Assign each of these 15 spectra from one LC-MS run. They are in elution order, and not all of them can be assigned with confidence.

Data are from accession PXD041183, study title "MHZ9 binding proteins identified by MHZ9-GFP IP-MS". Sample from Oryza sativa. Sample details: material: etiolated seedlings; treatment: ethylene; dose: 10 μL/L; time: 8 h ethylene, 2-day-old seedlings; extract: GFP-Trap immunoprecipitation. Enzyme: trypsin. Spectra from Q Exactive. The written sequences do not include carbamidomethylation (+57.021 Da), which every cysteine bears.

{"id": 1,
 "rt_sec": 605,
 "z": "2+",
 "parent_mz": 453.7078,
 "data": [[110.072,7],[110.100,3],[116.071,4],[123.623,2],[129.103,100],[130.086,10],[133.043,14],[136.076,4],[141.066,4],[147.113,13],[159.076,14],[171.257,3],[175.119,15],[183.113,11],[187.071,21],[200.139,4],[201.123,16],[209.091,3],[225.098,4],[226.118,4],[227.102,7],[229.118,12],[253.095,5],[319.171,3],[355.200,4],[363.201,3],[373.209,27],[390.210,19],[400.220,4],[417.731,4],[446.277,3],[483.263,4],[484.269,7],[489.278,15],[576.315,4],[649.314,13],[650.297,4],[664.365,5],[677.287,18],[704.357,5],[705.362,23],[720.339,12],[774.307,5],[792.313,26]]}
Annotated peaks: y1+ 175.119; y3+ 319.171; y4+ 390.210; y5+ 489.278; y6+ 649.314; y7+ 720.339; b2+ 187.071; a2+ 159.076; imm(C(cam)) 133.043
Proposed peptide: GEACVAGSR [probable, 95%]
Mass error: -1.6 ppm | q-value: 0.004

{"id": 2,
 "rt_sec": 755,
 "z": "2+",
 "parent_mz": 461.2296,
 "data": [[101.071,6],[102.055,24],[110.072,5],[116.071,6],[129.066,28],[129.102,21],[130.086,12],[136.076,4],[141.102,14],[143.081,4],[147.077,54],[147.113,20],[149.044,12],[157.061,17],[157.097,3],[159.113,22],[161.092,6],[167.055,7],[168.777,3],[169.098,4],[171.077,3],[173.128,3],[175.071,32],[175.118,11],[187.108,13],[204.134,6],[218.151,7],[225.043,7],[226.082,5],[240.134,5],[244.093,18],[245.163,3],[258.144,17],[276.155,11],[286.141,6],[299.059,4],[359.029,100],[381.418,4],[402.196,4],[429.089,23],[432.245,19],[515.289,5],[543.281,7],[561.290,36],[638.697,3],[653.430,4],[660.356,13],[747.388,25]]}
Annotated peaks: y1+ 147.113; y2+ 276.155; y4+ 432.245; y5+ 561.290; y6+ 660.356; y7+ 747.388; b2+ 175.071; y1-H2O+ 129.102; y1-NH3+ 130.086; y2-H2O+ 258.144; y5-H2O+ 543.281; b2-H2O+ 157.061; b3-H2O+ 244.093; a2+ 147.077; internal-GV 157.097; internal-SV-CO 159.113; internal-SV-H2O 169.098; internal-SV 187.108; internal-VEG 286.141; imm(E) 102.055
Proposed peptide: SSSVEGVEK [confident, 98%]
Mass error: -0.5 ppm | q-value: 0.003

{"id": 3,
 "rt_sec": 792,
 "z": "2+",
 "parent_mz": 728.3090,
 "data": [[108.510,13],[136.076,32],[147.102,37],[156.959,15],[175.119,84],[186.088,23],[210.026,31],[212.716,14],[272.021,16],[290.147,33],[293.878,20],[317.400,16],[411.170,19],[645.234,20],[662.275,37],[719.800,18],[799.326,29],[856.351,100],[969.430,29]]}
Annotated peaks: y1+ 175.119; y2+ 290.147; y6+ 662.275; y7+ 799.326; y8+ 856.351; y9+ 969.430; precursor-NH3++ 719.800; internal-GQ 186.088
Proposed peptide: GEDGQLGHGDAEDR [probable, 90%]
Mass error: +0.8 ppm | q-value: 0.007

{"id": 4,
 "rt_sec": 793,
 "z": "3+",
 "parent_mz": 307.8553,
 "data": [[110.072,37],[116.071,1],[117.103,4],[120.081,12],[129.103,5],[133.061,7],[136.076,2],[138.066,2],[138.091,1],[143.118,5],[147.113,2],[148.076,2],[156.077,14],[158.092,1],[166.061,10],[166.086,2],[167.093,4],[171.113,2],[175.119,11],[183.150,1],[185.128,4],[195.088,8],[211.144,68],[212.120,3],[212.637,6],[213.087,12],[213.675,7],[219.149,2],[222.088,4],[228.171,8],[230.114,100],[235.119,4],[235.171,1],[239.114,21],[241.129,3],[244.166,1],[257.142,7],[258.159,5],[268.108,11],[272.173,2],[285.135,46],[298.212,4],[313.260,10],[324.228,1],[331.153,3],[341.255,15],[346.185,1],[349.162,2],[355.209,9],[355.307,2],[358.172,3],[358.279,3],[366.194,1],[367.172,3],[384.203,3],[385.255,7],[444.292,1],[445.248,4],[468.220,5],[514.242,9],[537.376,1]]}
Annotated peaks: no ion series assigned
Proposed peptide: none found

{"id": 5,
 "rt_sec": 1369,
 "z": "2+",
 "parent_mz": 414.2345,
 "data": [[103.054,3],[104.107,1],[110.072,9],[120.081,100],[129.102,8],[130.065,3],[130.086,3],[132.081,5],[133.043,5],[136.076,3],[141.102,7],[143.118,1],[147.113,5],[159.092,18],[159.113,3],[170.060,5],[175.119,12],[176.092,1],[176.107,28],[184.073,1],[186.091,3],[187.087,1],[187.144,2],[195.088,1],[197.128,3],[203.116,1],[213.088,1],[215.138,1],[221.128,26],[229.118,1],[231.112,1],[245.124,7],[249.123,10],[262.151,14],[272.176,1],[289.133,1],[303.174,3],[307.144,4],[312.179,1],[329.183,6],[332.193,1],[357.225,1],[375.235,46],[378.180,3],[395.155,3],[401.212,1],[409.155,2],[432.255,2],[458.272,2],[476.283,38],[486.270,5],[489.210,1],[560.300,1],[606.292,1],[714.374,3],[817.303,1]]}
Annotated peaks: y1+ 147.113; y3+ 332.193; y5+ 560.300; y6++ 329.183; y7+ 714.374; y1-H2O+ 129.102; y1-NH3+ 130.086; a2+ 143.118
Proposed peptide: LGPDIANK [probable, 85%]
Mass error: -0.5 ppm | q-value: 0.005

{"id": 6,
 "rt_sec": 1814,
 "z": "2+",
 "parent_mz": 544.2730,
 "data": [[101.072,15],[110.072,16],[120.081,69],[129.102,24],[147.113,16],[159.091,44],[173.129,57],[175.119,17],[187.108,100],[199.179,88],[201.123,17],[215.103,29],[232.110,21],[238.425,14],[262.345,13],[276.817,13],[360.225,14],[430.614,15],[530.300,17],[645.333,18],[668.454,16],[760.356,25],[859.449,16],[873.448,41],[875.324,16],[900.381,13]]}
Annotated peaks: y1+ 175.119; y6+ 530.300; y7+ 645.333; y8+ 760.356; y9+ 873.448; b2+ 215.103; a2+ 187.108
Proposed peptide: DVLDDAGVGAR [probable, 95%]
Mass error: +0.8 ppm | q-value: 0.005

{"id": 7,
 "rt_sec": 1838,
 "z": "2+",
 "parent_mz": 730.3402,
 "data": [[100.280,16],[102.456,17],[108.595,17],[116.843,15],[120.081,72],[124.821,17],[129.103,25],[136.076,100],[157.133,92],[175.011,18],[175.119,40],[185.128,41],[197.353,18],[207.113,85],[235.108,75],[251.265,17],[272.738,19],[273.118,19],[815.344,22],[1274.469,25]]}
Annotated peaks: no ion series assigned
Proposed peptide: no peptide assigned

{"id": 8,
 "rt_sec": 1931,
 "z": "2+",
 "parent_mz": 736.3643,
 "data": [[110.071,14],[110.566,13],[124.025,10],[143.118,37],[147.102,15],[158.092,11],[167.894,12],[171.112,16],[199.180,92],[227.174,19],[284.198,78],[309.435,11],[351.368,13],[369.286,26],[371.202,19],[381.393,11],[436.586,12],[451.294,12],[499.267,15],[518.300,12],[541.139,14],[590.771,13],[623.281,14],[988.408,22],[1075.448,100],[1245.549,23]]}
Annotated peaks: y3+ 371.202; y4+ 499.267; y8+ 988.408; y9+ 1075.448; y11+ 1245.549; y11++ 623.281; b2+ 227.174; b3+ 284.198; a2+ 199.180; internal-LG-CO 143.118; internal-LG 171.112; imm(H) 110.071
Proposed peptide: LLGISCDDVQSHK [confident, 99%]
Mass error: +0.3 ppm | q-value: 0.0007

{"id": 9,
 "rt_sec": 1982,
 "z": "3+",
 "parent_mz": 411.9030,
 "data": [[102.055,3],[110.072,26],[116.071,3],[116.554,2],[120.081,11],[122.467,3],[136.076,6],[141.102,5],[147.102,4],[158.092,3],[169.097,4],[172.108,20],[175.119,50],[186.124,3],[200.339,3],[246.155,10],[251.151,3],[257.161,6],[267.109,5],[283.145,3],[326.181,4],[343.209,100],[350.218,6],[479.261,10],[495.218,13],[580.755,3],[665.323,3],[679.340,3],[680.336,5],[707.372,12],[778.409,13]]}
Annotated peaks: y1+ 175.119; y2+ 246.155; y3+ 343.209; y3++ 172.108; b3+ 350.218; b4+ 479.261; b6+ 707.372; b7+ 778.409; y1-NH3+ 158.092; y3-NH3+ 326.181; internal-PA-CO 141.102; internal-PA 169.097; internal-LH 251.151; internal-HE 267.109; internal-HELD 495.218; imm(E) 102.055; imm(H) 110.072
Proposed peptide: VLHELDALPAR [confident, 99%]
Mass error: -0.4 ppm | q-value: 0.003

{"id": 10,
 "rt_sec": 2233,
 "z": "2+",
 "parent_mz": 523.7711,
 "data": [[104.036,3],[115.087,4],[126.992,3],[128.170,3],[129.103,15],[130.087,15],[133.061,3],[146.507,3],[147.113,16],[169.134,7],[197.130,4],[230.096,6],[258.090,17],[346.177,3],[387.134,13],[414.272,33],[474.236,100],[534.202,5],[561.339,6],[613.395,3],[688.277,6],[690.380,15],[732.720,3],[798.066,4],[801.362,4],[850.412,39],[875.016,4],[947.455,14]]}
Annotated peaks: y1+ 147.113; y4+ 414.272; y5+ 561.339; y6+ 690.380; y7+ 850.412; y8++ 474.236; b2+ 197.130; y1-H2O+ 129.103; y1-NH3+ 130.087; a2+ 169.134; internal-PC-CO 230.096; internal-PC 258.090; internal-PCE 387.134; internal-PCEF 534.202; internal-PCEFPG 688.277
Proposed peptide: VPCEFPGLK [confident, 98%]
Mass error: +0.9 ppm | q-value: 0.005

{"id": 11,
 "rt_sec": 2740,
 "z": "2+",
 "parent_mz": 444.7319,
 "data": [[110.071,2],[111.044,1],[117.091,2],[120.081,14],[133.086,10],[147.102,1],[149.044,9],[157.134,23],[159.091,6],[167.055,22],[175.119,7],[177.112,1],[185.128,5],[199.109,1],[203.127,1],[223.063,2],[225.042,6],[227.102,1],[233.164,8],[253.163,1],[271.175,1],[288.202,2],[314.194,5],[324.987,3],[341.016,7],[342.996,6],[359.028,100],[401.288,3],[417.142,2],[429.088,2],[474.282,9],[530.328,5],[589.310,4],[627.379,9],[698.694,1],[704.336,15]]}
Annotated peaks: y1+ 175.119; y2+ 288.202; y3+ 474.282; y4+ 589.310; y5+ 704.336; b2+ 185.128; y2-NH3+ 271.175; a2+ 157.134; internal-DDW 417.142; imm(W) 159.091
Proposed peptide: ALDDWLR [probable, 90%]
Mass error: -1.0 ppm | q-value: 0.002

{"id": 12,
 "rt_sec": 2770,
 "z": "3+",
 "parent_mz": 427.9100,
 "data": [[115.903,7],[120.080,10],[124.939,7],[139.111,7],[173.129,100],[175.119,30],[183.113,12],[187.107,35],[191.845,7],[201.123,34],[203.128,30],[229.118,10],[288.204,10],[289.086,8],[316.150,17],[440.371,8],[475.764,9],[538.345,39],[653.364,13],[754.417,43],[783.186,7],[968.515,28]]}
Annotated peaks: y1+ 175.119; y2+ 288.204; y4+ 538.345; y6+ 754.417; y8+ 968.515; b2+ 201.123; b2-H2O+ 183.113; a2+ 173.129; internal-LD 229.118; internal-SLD 316.150
Proposed peptide: LSLDVTDLHIR [confident, 98%]
Mass error: -0.5 ppm | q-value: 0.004

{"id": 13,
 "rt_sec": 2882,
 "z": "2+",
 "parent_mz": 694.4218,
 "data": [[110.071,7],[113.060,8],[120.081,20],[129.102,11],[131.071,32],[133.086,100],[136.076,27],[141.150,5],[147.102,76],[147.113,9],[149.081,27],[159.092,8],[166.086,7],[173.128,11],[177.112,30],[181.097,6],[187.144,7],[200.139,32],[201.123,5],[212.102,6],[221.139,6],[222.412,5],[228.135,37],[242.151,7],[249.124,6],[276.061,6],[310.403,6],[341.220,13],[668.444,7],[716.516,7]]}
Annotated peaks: no ion series assigned
Proposed peptide: no peptide assigned

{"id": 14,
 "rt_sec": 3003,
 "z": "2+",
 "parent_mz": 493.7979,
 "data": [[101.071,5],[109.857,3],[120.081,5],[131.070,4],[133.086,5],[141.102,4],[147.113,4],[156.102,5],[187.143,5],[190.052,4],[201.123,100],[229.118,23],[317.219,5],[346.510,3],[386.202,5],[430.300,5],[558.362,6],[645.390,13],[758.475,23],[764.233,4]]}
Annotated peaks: y1+ 147.113; y3+ 317.219; y4+ 430.300; y6+ 645.390; y7+ 758.475; b2+ 229.118; a2+ 201.123; internal-QSLG 386.202; imm(Q) 101.071
Proposed peptide: LDLQSLGIK [likely, 65%]; alternatively LDLLLSQGK [unlikely, 20%]

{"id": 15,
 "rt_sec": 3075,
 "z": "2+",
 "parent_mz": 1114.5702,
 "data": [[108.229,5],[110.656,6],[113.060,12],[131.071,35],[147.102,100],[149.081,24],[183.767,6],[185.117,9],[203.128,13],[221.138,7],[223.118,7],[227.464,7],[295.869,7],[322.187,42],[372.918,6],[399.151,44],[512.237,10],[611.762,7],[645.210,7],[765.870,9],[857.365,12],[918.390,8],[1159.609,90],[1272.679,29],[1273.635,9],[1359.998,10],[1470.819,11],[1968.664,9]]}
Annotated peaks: y2+ 322.187; y11+ 1159.609; y12+ 1272.679; y14+ 1470.819; b6+ 645.210; b8+ 857.365; internal-PDAD 399.151
Proposed peptide: DMPDADIVVLPAGSPVTLDFR [probable, 90%]
Mass error: +2.9 ppm | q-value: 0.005